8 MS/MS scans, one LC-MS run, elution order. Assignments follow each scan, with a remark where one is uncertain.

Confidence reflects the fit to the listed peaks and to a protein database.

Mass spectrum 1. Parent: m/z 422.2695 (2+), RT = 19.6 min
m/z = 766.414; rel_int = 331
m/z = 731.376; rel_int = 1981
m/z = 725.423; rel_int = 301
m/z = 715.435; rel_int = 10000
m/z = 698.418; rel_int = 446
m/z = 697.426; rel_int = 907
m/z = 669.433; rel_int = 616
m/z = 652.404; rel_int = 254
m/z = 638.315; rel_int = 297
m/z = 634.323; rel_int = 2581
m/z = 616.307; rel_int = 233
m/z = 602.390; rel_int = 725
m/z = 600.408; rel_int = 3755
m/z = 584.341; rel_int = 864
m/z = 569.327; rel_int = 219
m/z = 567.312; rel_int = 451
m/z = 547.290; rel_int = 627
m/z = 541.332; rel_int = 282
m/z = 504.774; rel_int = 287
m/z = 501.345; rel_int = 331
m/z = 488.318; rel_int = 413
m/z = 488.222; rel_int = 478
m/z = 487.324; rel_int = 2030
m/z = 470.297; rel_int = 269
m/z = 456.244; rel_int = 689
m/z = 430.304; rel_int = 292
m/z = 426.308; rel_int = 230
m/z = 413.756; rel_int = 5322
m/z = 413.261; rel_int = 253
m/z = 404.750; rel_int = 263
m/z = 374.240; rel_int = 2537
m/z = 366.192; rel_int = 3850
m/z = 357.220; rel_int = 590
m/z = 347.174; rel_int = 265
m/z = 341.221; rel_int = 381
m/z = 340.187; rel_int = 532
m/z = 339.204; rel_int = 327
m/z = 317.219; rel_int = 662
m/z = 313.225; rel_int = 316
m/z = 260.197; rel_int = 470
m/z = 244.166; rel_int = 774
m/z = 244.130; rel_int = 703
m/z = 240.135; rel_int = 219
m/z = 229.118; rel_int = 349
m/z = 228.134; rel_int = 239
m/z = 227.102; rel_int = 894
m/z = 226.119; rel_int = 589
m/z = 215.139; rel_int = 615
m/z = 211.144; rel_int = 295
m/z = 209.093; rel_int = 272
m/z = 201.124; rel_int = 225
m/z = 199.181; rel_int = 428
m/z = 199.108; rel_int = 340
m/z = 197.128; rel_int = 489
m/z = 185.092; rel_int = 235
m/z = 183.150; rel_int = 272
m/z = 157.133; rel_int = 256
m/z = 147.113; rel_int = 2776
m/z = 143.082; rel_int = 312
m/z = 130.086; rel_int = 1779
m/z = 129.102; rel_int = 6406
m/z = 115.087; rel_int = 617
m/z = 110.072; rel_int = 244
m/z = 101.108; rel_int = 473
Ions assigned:
147.11: y1
260.20: y2
317.22: y3
374.24: y4
487.32: y5
244.17: y5²⁺
600.41: y6
715.44: y7
244.13: b2
470.30: b4
584.34: b6
697.43: b7
129.10: y1-H2O
130.09: y1-NH3
226.12: b2-H2O
227.10: b2-NH3
339.20: b3-H2O
340.19: b3-NH3
567.31: b6-NH3
101.11: a1
669.43: a7
413.26: parent-H2O²⁺
413.76: parent-NH3²⁺
201.12: internal DL-CO
228.13: internal LGG
229.12: internal DL
341.22: internal LLGG
Leading candidate: KDLLGGLK 0.99
Organism: Akkermansia muciniphila

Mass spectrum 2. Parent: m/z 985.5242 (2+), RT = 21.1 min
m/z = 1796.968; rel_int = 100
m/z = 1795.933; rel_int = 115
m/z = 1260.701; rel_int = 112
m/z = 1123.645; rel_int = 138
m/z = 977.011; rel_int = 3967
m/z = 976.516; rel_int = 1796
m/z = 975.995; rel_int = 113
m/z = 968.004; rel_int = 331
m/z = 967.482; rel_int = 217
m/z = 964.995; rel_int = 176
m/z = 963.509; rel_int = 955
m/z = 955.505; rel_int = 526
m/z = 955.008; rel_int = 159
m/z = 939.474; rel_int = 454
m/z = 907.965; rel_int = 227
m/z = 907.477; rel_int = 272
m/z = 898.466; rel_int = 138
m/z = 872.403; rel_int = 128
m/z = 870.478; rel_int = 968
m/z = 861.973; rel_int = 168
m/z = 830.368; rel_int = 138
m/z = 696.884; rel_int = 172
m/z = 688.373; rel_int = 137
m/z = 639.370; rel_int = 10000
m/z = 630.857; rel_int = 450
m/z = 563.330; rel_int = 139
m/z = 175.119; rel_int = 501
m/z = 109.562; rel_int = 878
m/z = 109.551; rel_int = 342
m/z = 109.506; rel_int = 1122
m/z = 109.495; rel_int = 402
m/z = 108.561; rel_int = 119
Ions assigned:
175.12: y1
563.33: y4
639.37: y10²⁺
696.88: y11²⁺
870.48: y14²⁺
830.37: b7
1795.93: b15
898.47: b15²⁺
1123.65: y9-NH3
1260.70: y10-NH3
630.86: y10-NH3²⁺
688.37: y11-NH3²⁺
976.52: parent-H2O²⁺
977.01: parent-NH3²⁺
Leading candidate: TESFLDHGHKVRFQLR 0.90
Organism: Akkermansia muciniphila

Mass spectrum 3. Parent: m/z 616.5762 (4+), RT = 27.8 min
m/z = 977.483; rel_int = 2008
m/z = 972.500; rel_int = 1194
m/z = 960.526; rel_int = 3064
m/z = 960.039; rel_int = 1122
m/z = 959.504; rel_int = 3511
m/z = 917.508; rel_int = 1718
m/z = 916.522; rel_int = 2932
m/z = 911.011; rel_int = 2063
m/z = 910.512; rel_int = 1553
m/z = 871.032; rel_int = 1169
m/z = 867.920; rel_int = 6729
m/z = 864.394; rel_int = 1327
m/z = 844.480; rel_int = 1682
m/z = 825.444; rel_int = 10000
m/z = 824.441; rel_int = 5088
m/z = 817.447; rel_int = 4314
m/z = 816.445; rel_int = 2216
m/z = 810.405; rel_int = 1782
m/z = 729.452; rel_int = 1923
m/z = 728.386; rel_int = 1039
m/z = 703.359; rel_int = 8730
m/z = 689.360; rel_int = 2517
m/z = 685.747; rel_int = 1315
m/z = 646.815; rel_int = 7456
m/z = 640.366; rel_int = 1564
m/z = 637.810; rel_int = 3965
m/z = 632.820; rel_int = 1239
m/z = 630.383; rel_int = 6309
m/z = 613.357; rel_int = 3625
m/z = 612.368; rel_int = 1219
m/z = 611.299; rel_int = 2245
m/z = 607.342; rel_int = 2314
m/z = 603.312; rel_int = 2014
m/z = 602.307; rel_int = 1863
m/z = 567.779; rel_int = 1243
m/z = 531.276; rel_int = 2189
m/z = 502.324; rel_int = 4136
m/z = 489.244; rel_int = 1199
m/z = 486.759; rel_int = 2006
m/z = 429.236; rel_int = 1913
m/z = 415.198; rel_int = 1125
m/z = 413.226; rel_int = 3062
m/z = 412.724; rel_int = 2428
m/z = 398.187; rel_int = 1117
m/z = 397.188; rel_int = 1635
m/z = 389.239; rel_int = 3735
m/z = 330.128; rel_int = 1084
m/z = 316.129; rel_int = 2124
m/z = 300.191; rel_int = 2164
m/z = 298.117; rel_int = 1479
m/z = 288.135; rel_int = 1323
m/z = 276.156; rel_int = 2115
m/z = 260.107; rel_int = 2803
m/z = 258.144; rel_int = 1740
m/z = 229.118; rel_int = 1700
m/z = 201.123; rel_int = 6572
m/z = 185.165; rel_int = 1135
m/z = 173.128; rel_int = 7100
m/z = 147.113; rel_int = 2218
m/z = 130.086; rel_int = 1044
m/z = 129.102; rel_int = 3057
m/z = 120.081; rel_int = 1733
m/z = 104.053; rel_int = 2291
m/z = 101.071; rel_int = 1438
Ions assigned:
147.11: y1
276.16: y2
389.24: y3
502.32: y4
630.38: y5
729.45: y6
844.48: y7
959.50: y8
201.12: b2
300.19: b3
429.24: b4
567.78: b10²⁺
611.30: b11²⁺
646.82: b12²⁺
703.36: b13²⁺
810.41: b15²⁺
867.92: b16²⁺
129.10: y1-H2O
130.09: y1-NH3
258.14: y2-H2O
612.37: y5-H2O
613.36: y5-NH3
637.81: b12-H2O²⁺
173.13: a2
229.12: internal VE
330.13: internal VDD
101.07: imm Q
Leading candidate: TVVEPNKNHDSAIVDDVQILEK 0.99
Organism: Akkermansia muciniphila

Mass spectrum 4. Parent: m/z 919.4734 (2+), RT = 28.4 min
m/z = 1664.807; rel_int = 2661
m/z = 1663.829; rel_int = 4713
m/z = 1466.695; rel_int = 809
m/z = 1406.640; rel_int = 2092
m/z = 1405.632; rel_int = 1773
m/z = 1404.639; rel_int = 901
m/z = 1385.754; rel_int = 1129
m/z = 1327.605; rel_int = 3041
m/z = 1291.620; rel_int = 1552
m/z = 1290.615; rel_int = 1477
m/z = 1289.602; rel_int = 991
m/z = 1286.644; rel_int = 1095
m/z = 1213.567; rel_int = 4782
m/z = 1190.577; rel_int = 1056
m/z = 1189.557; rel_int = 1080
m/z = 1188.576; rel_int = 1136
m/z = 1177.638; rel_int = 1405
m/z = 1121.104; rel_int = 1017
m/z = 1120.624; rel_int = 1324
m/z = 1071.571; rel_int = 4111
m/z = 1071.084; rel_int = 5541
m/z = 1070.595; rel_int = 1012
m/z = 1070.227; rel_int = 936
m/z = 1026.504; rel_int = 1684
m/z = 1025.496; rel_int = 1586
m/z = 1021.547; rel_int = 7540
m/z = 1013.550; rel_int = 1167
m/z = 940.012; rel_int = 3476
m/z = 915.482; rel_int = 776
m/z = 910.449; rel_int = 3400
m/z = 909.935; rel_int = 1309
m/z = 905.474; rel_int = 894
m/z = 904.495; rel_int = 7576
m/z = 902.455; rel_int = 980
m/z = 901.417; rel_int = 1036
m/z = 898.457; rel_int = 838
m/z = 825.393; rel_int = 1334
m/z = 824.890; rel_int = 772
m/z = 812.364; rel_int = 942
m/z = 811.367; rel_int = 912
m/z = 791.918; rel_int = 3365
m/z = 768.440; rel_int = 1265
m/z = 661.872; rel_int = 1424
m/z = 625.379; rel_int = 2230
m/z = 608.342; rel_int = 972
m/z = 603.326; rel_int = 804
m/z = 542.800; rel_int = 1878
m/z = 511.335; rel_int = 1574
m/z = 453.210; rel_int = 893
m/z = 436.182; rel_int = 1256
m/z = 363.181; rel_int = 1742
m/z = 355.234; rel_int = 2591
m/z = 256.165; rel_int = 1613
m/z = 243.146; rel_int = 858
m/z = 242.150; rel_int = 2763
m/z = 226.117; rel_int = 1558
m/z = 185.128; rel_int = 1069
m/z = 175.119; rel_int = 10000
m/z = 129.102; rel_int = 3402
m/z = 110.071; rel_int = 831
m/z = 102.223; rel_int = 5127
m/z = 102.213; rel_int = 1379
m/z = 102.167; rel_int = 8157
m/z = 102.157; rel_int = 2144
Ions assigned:
175.12: y1
453.21: y3
825.39: y7
1213.57: y10
1327.61: y11
185.13: b2
256.17: b3
355.23: b4
511.34: b5
625.38: b6
1013.55: b9
542.80: b10²⁺
1663.83: b15
436.18: y3-NH3
1466.70: y12-NH3
Leading candidate: ALAVRNPYQAMAVYDR 0.99
Organism: Akkermansia muciniphila

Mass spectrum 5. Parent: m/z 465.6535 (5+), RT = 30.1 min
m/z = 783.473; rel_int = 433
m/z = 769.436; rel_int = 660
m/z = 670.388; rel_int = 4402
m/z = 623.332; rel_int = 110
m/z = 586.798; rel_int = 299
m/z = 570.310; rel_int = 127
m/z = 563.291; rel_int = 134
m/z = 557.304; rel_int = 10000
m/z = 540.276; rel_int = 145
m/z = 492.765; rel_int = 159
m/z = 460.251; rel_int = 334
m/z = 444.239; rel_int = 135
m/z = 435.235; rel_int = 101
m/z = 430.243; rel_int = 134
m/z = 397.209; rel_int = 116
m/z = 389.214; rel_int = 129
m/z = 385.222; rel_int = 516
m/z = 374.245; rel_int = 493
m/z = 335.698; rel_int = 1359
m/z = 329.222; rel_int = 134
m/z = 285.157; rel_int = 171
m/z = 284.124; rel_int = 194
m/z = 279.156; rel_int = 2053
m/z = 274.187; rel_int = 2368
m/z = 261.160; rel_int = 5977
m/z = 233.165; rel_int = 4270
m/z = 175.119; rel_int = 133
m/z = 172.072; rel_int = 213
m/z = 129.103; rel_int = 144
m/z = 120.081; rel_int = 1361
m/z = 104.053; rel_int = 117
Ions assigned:
769.44: y7
385.22: y7²⁺
444.24: b7²⁺
492.77: b8²⁺
586.80: b10²⁺
129.10: y1-H2O
435.24: b7-H2O²⁺
104.05: imm M
120.08: imm F
Leading candidate: TRDKWLSPMGVNGIPHAFAVK 0.60
Probably mixed in: FLLPADVR (2+), giving y1 175.12, b2 261.16, y2 274.19, b3 374.25, y3 389.21, y4 460.25, y5 557.30, y6 670.39, y7 783.47

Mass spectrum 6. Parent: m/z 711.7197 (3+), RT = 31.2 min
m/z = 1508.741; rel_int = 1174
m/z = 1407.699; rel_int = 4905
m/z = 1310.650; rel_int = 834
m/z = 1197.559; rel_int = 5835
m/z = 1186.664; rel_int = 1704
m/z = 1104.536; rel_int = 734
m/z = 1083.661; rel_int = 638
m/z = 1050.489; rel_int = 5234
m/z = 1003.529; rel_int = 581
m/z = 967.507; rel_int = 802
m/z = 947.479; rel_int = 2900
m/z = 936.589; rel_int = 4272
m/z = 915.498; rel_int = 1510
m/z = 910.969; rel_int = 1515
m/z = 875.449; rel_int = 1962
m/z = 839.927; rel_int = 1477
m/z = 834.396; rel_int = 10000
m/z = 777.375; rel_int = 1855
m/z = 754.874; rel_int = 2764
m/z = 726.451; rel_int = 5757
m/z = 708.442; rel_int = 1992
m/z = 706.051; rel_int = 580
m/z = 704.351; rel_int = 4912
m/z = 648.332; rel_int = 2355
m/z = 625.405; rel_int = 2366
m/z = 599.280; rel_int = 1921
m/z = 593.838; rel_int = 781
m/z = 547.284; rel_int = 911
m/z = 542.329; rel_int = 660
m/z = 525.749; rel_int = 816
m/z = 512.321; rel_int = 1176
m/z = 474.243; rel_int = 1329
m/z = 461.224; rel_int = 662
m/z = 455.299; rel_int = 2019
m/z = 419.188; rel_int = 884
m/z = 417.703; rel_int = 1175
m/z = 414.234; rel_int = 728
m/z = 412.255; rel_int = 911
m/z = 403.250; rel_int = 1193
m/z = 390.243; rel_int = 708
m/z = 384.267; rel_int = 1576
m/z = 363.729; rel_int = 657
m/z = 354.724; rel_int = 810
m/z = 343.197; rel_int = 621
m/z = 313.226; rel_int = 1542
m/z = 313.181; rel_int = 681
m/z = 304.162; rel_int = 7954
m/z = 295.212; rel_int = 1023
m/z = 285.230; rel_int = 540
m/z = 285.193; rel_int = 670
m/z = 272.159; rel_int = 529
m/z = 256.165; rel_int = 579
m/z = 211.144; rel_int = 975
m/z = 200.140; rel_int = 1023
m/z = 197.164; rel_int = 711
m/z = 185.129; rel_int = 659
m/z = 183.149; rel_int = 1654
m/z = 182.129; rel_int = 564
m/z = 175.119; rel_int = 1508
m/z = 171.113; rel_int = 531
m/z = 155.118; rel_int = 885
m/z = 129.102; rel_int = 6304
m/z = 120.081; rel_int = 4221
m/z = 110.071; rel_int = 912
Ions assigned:
175.12: y1
304.16: y2
419.19: y3
547.28: y4
648.33: y5
777.38: y6
834.40: y7
417.70: y7²⁺
947.48: y8
474.24: y8²⁺
1050.49: y9
525.75: y9²⁺
1197.56: y10
599.28: y10²⁺
1310.65: y11
1407.70: y12
704.35: y12²⁺
1508.74: y13
754.87: y13²⁺
839.93: y15²⁺
875.45: y16²⁺
910.97: y17²⁺
967.51: y18²⁺
200.14: b2
313.23: b3
455.30: b5
512.32: b6
625.41: b7
726.45: b8
363.73: b8²⁺
412.26: b9²⁺
936.59: b10
1083.66: b11
542.33: b11²⁺
1186.66: b12
593.84: b12²⁺
915.50: b18²⁺
182.13: b2-H2O
295.21: b3-H2O
708.44: b8-H2O
354.72: b8-H2O²⁺
403.25: b9-H2O²⁺
285.23: a3
171.11: internal GI
183.15: internal PI-CO
185.13: internal AI
211.14: internal PI
256.17: internal AIA
272.16: internal GIT
343.20: internal AGIT
461.22: internal PIFC
120.08: imm F
Leading candidate: KAIAAGITPIFCIGETKDER 0.99
Organism: Akkermansia muciniphila

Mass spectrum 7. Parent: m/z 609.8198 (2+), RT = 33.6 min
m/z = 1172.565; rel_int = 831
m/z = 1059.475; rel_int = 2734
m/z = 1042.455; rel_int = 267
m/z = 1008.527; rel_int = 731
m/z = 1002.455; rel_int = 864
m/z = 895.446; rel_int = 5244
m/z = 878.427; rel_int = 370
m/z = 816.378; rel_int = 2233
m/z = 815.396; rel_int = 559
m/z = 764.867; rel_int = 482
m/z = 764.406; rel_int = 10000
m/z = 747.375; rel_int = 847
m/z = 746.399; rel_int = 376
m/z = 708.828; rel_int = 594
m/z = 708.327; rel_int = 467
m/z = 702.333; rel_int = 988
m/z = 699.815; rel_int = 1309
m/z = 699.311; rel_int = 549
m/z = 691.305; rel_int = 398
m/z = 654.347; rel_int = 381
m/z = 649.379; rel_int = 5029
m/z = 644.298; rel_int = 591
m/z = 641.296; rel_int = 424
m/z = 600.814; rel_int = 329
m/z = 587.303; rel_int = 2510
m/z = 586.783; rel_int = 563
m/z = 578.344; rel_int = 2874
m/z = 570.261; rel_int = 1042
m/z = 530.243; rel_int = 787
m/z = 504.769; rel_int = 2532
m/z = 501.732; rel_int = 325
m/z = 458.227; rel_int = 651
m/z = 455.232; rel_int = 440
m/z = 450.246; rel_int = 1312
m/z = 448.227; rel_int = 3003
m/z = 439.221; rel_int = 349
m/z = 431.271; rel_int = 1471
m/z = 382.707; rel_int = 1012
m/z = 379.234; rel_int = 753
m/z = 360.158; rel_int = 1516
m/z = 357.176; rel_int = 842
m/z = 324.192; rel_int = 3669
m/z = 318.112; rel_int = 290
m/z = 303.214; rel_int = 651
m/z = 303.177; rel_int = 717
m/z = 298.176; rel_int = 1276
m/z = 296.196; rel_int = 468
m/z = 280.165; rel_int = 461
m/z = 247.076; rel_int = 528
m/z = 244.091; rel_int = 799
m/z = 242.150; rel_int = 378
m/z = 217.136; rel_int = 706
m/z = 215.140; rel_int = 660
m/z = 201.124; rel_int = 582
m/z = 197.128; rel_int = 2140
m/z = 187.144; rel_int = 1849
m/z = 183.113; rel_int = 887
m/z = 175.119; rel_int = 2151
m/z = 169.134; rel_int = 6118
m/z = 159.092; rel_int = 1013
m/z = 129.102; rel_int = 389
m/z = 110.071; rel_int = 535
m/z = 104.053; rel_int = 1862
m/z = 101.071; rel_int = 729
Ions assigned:
175.12: y1
303.21: y2
431.27: y3
578.34: y4
649.38: y5
764.41: y6
382.71: y6²⁺
895.45: y7
448.23: y7²⁺
1008.53: y8
504.77: y8²⁺
324.19: b3
455.23: b4
570.26: b5
641.30: b6
746.40: y6-H2O
747.38: y6-NH3
878.43: y7-NH3
439.22: y7-H2O²⁺
183.11: a2
296.20: a3
600.81: parent-H2O²⁺
247.08: internal MD
318.11: internal MDA
360.16: internal LMD
101.07: imm Q
104.05: imm M
Leading candidate: [-17.0265]-QVLMDAFQKR 0.99
Organism: Akkermansia muciniphila
Probably mixed in: PVTLQDLGWNDHFQR (3+), giving b2 197.13, b3 298.18, y2 303.18, y3 450.25, y4 587.30, b6 654.35, y5 702.33, y6 816.38, y7 1002.46, y8 1059.48, y9 1172.57

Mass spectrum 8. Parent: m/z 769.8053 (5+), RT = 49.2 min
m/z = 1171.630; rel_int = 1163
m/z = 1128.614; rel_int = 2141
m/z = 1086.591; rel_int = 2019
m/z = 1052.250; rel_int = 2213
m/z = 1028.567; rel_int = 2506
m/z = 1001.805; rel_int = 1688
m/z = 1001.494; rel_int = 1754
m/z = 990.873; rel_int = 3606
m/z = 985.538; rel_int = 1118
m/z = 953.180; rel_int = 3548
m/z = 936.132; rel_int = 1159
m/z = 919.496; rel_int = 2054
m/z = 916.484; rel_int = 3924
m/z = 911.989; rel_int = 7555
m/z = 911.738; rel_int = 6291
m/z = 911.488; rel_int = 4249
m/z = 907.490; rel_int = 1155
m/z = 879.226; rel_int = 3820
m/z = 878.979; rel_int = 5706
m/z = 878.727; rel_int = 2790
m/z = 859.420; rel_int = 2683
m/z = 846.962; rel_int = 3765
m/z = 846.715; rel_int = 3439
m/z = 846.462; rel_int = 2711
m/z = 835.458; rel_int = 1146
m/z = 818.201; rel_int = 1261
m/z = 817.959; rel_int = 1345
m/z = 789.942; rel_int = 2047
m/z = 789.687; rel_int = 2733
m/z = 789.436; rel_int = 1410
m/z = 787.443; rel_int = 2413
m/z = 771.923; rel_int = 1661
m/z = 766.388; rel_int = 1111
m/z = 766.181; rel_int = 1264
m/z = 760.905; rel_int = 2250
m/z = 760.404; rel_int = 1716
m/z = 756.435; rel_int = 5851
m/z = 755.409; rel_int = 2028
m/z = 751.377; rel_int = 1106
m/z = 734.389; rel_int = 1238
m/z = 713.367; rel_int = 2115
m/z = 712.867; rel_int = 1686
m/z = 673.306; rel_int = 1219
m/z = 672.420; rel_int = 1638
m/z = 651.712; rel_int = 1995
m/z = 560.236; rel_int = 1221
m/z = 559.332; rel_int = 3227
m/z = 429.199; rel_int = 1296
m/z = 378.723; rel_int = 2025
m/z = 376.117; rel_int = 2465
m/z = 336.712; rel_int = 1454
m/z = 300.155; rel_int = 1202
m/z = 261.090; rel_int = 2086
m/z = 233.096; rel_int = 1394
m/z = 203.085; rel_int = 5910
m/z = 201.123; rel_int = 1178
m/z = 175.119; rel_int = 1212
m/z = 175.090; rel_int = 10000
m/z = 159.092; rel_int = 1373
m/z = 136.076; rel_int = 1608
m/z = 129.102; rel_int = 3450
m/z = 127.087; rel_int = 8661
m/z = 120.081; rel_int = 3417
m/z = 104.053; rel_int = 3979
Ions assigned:
175.12: y1
559.33: y5
672.42: y6
336.71: y6²⁺
787.44: y7
916.48: y8
1086.59: y10
835.46: y15²⁺
651.71: y18³⁺
919.50: y26³⁺
953.18: y27³⁺
990.87: y28³⁺
1028.57: y29³⁺
1052.25: y30³⁺
203.09: b2
175.09: a2
300.16: internal DIA
376.12: internal MED
429.20: internal EDIA
104.05: imm M
Leading candidate: AMMEDIAILTGGKCITEDLGIKLENVGIEDLGQAKR 0.90
Organism: Akkermansia muciniphila

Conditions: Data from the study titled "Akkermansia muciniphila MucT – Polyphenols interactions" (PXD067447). The sample originates from Akkermansia muciniphila ATCC BAA-835. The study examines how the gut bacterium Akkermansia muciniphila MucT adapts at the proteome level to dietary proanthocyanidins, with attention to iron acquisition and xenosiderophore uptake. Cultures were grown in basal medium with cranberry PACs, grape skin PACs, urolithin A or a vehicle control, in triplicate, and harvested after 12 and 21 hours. Sample details: strain: MucT (ATCC BAA-835); material: cells; medium: basal medium; treatment: vehicle control; time: 12 h. Enzyme: trypsin. Fragmentation: HCD; instrument: Orbitrap Exploris 480.